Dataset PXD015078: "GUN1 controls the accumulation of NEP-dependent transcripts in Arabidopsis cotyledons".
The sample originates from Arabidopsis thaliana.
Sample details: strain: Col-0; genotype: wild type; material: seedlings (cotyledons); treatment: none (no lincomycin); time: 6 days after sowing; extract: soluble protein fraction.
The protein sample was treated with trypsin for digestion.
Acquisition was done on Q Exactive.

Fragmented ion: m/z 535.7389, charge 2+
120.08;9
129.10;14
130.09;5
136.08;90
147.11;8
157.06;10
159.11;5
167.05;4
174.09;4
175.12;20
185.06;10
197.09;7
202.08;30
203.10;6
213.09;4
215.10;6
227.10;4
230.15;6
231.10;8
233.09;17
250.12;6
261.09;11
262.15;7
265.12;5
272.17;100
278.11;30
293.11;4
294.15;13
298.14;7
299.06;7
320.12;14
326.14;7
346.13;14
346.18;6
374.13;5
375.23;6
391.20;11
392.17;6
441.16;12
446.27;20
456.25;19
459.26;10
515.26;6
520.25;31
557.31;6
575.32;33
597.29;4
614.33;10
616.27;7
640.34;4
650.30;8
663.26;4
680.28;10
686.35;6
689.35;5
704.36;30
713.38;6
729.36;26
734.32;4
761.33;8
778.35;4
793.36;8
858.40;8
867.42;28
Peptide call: YNLC(cam)PEM(ox)K - firm
Molecular formula: C45H71N11O15S2
Intensity explained: 31%
Bonds covered: 5 of 7
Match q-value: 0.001
Protein match: Sorbitol dehydrogenase (SDH, Q9FJ95)
Measured neutral mass: 1069.463 Da
Order not fixed by the main ion series: Y1-N2, P5-E6
Marked peaks: 129.10: y1-H2O; 130.09: y1-NH3; 136.08: Y immonium; 147.11: y1; 230.15: y2-CH4SO; 250.12: a2; 261.09: b2-NH3; 278.11: b2; 294.15: y2; 391.20: b3; 456.25: y4-CH4SO; 520.25: y4; 663.26: y5-NH3; 680.28: y5; 793.36: y6